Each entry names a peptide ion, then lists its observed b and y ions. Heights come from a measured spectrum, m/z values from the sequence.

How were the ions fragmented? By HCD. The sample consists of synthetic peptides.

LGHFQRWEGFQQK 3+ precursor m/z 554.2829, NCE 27
147.113 (int. 223) y(1)
171.113 (int. 48) b(2)
308.172 (int. 302) b(3)
370.204 (int. 56) b(6)²⁺
455.240 (int. 62) b(4)
463.243 (int. 39) b(7)²⁺
527.765 (int. 122) b(8)²⁺
539.775 (int. 103) y(8)²⁺
556.275 (int. 102) b(9)²⁺
583.299 (int. 45) b(5)
603.804 (int. 290) y(9)²⁺
607.320 (int. 150) y(5)
629.809 (int. 148) b(10)²⁺
677.339 (int. 1000) y(10)²⁺
693.839 (int. 209) b(11)²⁺
736.362 (int. 77) y(6)
745.868 (int. 195) y(11)²⁺
757.868 (int. 162) b(12)²⁺
774.379 (int. 356) y(12)²⁺
922.442 (int. 38) y(7)
1258.612 (int. 42) b(10)

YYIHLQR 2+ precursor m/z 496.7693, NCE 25
175.119 (int. 92) y(1)
277.164 (int. 357) y(4)²⁺
303.178 (int. 132) y(2)
327.134 (int. 630) b(2)
333.706 (int. 640) y(5)²⁺
415.238 (int. 410) y(6)²⁺
416.262 (int. 361) y(3)
440.218 (int. 50) b(3)
553.320 (int. 1000) y(4)
577.277 (int. 93) b(4)
666.405 (int. 968) y(5)
690.361 (int. 55) b(5)
818.420 (int. 32) b(6)
829.468 (int. 153) y(6)

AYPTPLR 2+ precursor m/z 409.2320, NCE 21
175.119 (int. 4) y(1)
235.108 (int. 128) b(2)
243.655 (int. 1) y(4)²⁺
288.203 (int. 1) y(2)
292.182 (int. 1000) y(5)²⁺
332.160 (int. 2) b(3)
373.713 (int. 17) y(6)²⁺
385.256 (int. 127) y(3)
433.208 (int. 1) b(4)
486.303 (int. 31) y(4)
583.356 (int. 582) y(5)

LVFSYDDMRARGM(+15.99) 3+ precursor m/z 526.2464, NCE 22
166.053 (int. 43) y(1)
213.160 (int. 154) b(2)
360.228 (int. 13) b(3)
369.181 (int. 16) y(6)²⁺
426.694 (int. 10) y(7)²⁺
484.208 (int. 6) y(8)²⁺
565.740 (int. 38) y(9)²⁺
609.255 (int. 121) y(10)²⁺
682.790 (int. 1000) y(11)²⁺
732.324 (int. 60) y(12)²⁺

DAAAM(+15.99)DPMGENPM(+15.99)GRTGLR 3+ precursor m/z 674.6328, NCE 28
175.119 (int. 13) y(1)
187.071 (int. 219) b(2)
258.108 (int. 298) b(3)
329.146 (int. 130) b(4)
452.245 (int. 37) y(8)²⁺
476.181 (int. 50) b(5)
509.267 (int. 50) y(9)²⁺
573.788 (int. 26) y(10)²⁺
591.208 (int. 44) b(6)
602.299 (int. 105) y(11)²⁺
667.819 (int. 54) y(12)²⁺
716.345 (int. 1000) y(13)²⁺
773.859 (int. 439) y(14)²⁺
847.376 (int. 327) y(15)²⁺
882.895 (int. 285) y(16)²⁺
918.414 (int. 123) y(17)²⁺

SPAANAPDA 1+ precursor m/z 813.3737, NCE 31
185.092 (int. 173) b(2)
205.082 (int. 38) y(2)
256.129 (int. 414) b(3)
302.135 (int. 1000) y(3)
327.166 (int. 362) b(4)
373.172 (int. 240) y(4)
441.209 (int. 519) b(5)
487.215 (int. 30) y(5)
512.246 (int. 995) b(6)
558.252 (int. 26) y(6)
609.299 (int. 19) b(7)
724.326 (int. 22) b(8)
726.342 (int. 35) y(8)

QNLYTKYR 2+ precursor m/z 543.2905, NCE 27
175.119 (int. 156) y(1)
243.109 (int. 399) b(2)
338.182 (int. 403) y(2)
356.193 (int. 213) b(3)
365.698 (int. 133) y(5)²⁺
422.240 (int. 157) y(6)²⁺
466.277 (int. 286) y(3)
479.261 (int. 161) y(7)²⁺
519.256 (int. 41) b(4)
567.325 (int. 834) y(4)
730.388 (int. 1000) y(5)
843.472 (int. 680) y(6)
911.462 (int. 11) b(7)
957.515 (int. 146) y(7)

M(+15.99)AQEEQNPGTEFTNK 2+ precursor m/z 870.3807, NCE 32
147.113 (int. 52) y(1)
219.080 (int. 124) b(2)
261.156 (int. 129) y(2)
347.138 (int. 344) b(3)
362.203 (int. 177) y(3)
476.181 (int. 93) b(4)
509.272 (int. 256) y(4)
638.314 (int. 130) y(5)
739.362 (int. 77) y(6)
796.384 (int. 132) y(7)
893.436 (int. 1000) y(8)
1007.479 (int. 239) y(9)
1135.538 (int. 85) y(10)
1264.580 (int. 75) y(11)
1393.623 (int. 147) y(12)

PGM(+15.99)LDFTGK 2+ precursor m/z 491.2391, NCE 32
147.113 (int. 630) y(1)
155.081 (int. 634) b(2)
204.134 (int. 587) y(2)
302.117 (int. 433) b(3)
305.182 (int. 394) y(3)
415.201 (int. 105) b(4)
452.250 (int. 522) y(4)
530.228 (int. 325) b(5)
567.277 (int. 410) y(5)
680.361 (int. 382) y(6)
827.397 (int. 240) y(7)
884.418 (int. 1000) y(8)

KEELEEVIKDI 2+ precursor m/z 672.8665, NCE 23
132.102 (int. 11) y(1)
247.129 (int. 172) y(2)
258.145 (int. 28) b(2)
375.224 (int. 388) y(3)
387.187 (int. 40) b(3)
429.216 (int. 11) b(7)²⁺
485.758 (int. 3) b(8)²⁺
488.308 (int. 109) y(4)
500.271 (int. 38) b(4)
549.806 (int. 45) b(9)²⁺
587.376 (int. 43) y(5)
607.319 (int. 1000) b(10)²⁺
629.314 (int. 56) b(5)
716.419 (int. 46) y(6)
758.357 (int. 51) b(6)
845.461 (int. 31) y(7)
857.425 (int. 141) b(7)
958.546 (int. 21) y(8)
970.509 (int. 363) b(8)
1087.588 (int. 41) y(9)
1098.604 (int. 49) b(9)
1216.631 (int. 31) y(10)